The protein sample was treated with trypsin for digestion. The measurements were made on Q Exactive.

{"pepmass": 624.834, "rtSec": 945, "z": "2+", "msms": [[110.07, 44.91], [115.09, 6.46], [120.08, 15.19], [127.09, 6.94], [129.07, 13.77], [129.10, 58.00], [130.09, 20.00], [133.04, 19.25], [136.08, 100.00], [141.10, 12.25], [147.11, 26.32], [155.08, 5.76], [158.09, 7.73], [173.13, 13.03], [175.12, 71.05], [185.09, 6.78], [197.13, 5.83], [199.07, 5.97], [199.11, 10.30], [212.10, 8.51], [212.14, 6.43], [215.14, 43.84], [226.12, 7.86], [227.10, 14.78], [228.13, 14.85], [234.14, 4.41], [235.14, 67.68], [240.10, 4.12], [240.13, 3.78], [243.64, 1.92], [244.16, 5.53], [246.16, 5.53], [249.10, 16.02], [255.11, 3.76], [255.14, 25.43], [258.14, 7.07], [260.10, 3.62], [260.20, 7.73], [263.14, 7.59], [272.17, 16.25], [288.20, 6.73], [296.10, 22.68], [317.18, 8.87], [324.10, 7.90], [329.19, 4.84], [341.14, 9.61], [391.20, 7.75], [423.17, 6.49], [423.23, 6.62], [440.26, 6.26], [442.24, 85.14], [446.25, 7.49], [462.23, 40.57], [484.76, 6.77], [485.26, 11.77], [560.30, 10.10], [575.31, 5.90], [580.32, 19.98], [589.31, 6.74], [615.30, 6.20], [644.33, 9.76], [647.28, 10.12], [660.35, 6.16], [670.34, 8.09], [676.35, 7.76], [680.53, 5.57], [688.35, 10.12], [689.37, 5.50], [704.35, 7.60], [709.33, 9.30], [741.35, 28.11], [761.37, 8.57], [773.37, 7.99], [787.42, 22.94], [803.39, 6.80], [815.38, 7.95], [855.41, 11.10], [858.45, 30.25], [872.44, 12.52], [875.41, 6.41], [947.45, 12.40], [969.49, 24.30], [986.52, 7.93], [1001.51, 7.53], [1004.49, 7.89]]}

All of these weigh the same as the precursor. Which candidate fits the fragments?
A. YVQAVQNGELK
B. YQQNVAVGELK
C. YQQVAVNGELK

Select A (YVQAVQNGELK).

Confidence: very high, 99%
Interpreted peaks:
m/z 129.10: y1-H2O+
m/z 130.09: y1-NH3+
m/z 136.08: Imm-Y
m/z 147.11: y1+
m/z 235.14: a2+
m/z 260.20: y2+
m/z 263.14: b2+
m/z 391.20: b3+
m/z 462.23: b4+
m/z 484.76: y9-H2O++
m/z 485.26: y9-NH3++
m/z 560.30: y5+
m/z 670.34: y6-H2O+
m/z 688.35: y6+
m/z 689.37: b6+
m/z 787.42: y7+
m/z 803.39: b7+
m/z 858.45: y8+
m/z 969.49: y9-NH3+
m/z 986.52: y9+